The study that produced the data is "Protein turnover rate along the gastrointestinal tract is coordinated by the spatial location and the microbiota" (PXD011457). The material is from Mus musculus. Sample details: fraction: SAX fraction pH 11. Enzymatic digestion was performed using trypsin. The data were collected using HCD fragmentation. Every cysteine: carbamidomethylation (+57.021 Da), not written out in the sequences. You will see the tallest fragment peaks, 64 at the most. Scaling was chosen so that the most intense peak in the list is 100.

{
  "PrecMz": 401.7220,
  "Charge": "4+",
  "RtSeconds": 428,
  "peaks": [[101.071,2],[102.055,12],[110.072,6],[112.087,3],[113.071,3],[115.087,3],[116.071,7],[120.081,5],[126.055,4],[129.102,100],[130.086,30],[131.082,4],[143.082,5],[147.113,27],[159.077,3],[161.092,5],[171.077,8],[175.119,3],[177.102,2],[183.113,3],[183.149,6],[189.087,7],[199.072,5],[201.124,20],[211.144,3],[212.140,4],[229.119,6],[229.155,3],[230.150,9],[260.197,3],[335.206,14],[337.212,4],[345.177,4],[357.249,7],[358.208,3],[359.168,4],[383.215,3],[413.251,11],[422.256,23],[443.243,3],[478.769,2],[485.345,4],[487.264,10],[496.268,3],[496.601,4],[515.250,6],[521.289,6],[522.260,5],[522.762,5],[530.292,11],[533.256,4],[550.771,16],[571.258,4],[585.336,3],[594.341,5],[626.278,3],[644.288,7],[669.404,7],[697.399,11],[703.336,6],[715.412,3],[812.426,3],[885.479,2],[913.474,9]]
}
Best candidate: VESTKTDSRDKPLK
Confidence: firm
PTMs: none
Monoisotopic mass: 1602.8577 Da
Precursor error: +0.7 ppm
From protein: Peptidyl-prolyl cis-trans isomerase B (Ppib, P24369)
Species: Mus musculus
Measured neutral mass: 1602.859 Da
Identified fragments: 102.055 [immonium E], 112.087 [immonium R-NH3], 129.102 [y1-H2O], 130.086 [y1-NH3], 147.113 [y1], 201.124 [a2], 229.119 [b2], 260.197 [y2], 345.177 [internal KTD], 357.249 [y3], 359.168 [internal DSR], 413.251 [y7-H2O++], 422.256 [y7++], 485.345 [y4], 487.264 [internal SRDK], 521.289 [y9-H2O++], 530.292 [y9++], 585.336 [y10-H2O++], 594.341 [y10++]